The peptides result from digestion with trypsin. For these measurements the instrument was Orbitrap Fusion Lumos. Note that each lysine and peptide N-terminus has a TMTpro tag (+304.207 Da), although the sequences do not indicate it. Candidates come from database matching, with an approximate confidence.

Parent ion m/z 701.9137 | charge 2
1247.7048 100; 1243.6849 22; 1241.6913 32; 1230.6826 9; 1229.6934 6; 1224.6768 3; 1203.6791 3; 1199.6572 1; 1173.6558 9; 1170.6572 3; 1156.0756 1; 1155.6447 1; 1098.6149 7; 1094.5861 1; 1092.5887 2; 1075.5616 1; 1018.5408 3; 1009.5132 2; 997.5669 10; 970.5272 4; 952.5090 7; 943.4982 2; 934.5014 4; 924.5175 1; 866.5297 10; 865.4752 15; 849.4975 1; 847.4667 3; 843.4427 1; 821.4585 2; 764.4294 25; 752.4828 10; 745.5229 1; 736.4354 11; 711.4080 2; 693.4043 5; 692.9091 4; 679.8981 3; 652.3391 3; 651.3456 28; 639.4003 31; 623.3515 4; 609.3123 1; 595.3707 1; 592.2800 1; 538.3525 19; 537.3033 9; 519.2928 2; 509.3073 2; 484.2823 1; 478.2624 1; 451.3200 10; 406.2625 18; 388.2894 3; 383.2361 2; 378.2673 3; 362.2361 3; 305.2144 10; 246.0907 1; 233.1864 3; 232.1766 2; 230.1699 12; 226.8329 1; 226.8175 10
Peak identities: 451.3200 is y1+ +K; 538.3525 is y2+ +S; 639.4003 is y3+ +T; 752.4828 is y4+ +I; 866.5297 is y5+ +N; 997.5669 is y6+ +M; 406.2625 is b1+ +T; 537.3033 is b2+ +M; 651.3456 is b3+ +N; 764.4294 is b4+ +I; 865.4752 is b5+ +T; 952.5090 is b6+ +S; 849.4975 is y5-NH3+; 519.2928 is b2-H2O+; 847.4667 is b5-H2O+; 934.5014 is b6-H2O+; 378.2673 is a1+; 509.3073 is a2+; 623.3515 is a3+; 736.4354 is a4+; 924.5175 is a6+; 692.9091 is precursor-H2O++; 693.4043 is precursor-NH3++; 246.0907 is internal MN; 305.2144 is intact tag
Candidate peptides: {"TMNITSK": "firm"}
Molecular formula: C48[13C]14H109N11[15N]4O18S; Monoisotopic mass: 1401.8147 Da; Error: -1.3 ppm; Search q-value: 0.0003; Observed mass: 1401.813 Da; Stretches of unproven order: none